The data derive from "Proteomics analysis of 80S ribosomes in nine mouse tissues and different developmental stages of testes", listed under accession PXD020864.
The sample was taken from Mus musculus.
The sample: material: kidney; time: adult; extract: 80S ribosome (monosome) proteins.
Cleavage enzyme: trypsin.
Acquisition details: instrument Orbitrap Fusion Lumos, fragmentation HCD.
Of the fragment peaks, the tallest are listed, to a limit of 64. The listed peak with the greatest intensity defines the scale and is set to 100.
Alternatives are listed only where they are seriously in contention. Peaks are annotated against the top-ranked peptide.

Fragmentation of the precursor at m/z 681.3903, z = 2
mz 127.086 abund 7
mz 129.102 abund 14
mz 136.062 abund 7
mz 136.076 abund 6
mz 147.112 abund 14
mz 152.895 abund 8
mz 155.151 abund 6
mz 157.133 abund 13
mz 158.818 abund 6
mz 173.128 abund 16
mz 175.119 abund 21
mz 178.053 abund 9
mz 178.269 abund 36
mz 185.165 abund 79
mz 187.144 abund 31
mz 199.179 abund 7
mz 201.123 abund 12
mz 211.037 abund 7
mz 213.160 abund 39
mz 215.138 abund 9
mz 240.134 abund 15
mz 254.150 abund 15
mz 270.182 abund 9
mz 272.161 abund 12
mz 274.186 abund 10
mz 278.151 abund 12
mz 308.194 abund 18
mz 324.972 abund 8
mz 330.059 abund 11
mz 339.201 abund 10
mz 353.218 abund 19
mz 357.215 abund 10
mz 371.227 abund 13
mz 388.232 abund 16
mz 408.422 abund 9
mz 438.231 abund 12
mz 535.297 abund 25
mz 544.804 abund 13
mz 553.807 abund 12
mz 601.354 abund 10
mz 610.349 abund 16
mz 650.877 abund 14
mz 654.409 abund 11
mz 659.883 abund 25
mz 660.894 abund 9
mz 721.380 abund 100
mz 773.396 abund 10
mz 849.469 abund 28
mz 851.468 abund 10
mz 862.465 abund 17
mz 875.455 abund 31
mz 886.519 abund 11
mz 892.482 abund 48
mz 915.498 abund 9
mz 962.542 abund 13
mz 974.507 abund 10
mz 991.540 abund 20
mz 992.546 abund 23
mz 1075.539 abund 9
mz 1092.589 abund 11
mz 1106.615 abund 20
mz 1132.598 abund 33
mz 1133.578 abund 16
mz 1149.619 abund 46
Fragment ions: y1 +R = 175.119, y2 +V = 274.186, y3 +N = 388.232, y4 +F = 535.297, y5 +W = 721.380, y6 +K[Carbamyl] = 892.482, y7 +V = 991.540, y8 +T = 1092.589, y9 +G = 1149.619, b2 +VL = 213.160, b3 +G = 270.182, b4 +T = 371.227, b9 2+ = 544.804, y6-NH3 = 875.455, y6-NH3 2+ = 438.231, y7-NH3 = 974.507, y9-NH3 = 1132.598, b4-H2O = 353.218, a2 = 185.165, int. TV-CO = 173.128, int. TV = 201.123, int. LGT-H2O = 254.150, int. LGT = 272.161, y7 13C = 992.546
Sequences that fit:
- VLGTVK[Carbamyl]WFNVR (prob. 0.90)
Calculated mass: 1360.7616 Da
Matched intensity: 55%
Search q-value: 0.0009
Precursor neutral mass: 1360.766 Da